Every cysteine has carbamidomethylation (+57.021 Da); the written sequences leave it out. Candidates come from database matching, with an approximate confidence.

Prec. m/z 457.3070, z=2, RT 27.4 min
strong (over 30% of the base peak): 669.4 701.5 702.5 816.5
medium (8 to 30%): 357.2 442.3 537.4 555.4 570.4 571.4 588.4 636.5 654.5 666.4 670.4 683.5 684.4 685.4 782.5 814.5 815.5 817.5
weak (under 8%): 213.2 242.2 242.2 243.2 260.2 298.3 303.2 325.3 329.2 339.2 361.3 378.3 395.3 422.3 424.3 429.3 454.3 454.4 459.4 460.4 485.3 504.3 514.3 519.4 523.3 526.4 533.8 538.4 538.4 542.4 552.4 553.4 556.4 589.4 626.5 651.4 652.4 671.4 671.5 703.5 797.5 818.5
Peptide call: VILKTVQL
Certainty: 0.99
Lower-ranked matches: none
Explained intensity: 54% | Backbone bonds with an ion: 7 of 7 | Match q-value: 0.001 | Measured neutral mass: 912.599 Da | Residues the ladder does not order: none
Marked peaks:
- 260.2: y(2)
- 588.4: y(5)
- 701.5: y(6)
- 814.5: y(7)
- 213.2: b(2)
- 454.3: b(4)
- 555.4: b(5)
- 654.5: b(6)
- 782.5: b(7)
- 242.2: y(2)-18
- 442.3: y(4)-18
- 570.4: y(5)-18
- 571.4: y(5)-17
- 683.5: y(6)-18
- 684.4: y(6)-17
- 797.5: y(7)-17
- 537.4: b(5)-18
- 636.5: b(6)-18
- 298.3: a(3)
- 626.5: a(6)
- 556.4: b(5)+i
- 589.4: y(5)+i
- 685.4: y(6)-17+i
- 702.5: y(6)+i

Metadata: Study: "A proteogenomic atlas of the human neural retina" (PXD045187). The sample comes from Homo sapiens. Sample details: material: neural retina; clinical group: healthy (no visual impairment). Protease for the digest: chymotrypsin. Spectrometer: timsTOF Pro 2. The fragment scans are low resolution (about ±0.5 m/z).